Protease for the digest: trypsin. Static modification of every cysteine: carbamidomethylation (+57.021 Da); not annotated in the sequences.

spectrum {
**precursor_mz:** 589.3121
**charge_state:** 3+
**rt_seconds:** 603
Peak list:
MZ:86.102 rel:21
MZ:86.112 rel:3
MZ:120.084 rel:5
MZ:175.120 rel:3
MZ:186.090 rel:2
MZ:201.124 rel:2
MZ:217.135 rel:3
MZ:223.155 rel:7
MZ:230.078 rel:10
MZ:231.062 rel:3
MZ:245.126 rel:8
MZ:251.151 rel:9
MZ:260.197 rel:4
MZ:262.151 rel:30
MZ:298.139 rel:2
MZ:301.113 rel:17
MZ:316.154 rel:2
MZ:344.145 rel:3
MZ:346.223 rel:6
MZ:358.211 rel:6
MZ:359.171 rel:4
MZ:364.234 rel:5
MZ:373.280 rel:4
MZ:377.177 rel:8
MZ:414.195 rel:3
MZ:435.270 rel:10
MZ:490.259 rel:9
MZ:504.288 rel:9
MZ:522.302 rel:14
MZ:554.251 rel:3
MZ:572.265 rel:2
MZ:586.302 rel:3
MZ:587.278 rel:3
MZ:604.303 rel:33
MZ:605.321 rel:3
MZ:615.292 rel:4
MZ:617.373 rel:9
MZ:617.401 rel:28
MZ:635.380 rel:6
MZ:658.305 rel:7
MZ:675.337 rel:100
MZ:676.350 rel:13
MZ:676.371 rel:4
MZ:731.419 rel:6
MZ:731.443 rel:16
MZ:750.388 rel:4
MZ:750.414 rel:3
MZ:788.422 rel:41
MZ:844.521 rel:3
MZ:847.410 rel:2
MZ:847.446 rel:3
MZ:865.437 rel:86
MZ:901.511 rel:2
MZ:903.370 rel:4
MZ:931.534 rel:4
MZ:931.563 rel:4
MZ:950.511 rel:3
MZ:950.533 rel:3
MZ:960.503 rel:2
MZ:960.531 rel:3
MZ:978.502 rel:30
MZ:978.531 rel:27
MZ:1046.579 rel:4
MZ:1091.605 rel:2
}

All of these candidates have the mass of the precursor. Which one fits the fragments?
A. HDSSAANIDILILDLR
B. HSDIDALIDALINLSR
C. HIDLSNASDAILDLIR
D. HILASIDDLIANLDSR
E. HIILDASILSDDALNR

D, namely HILASIDDLIANLDSR. b and y ions that find a matching peak: 1 for A, 4 for B, 2 for C, 17 for D and 4 for E.

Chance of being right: 0.99
Assigned peaks: y1 at 175.120, internal-SI at 201.124, a2 at 223.155, internal-DD at 231.062, y2-NH3 at 245.126, b2 at 251.151, y2 at 262.151, internal-IDD at 344.145, b3-H2O at 346.223, y3-H2O at 359.171, b3 at 364.234, y3 at 377.177, internal-ANLD at 414.195, b4 at 435.270, y4 at 490.259, b5-H2O at 504.288, b5 at 522.302, y5-NH3 at 587.278, y5 at 604.303, b6-H2O at 617.373, b6 at 635.380, y6-NH3 at 658.305, y6 at 675.337, b7 at 750.414, y7 at 788.422, b8 at 865.437, y8 at 901.511, a9 at 950.533, b9-H2O at 960.503, b9 at 978.531, b10 at 1091.605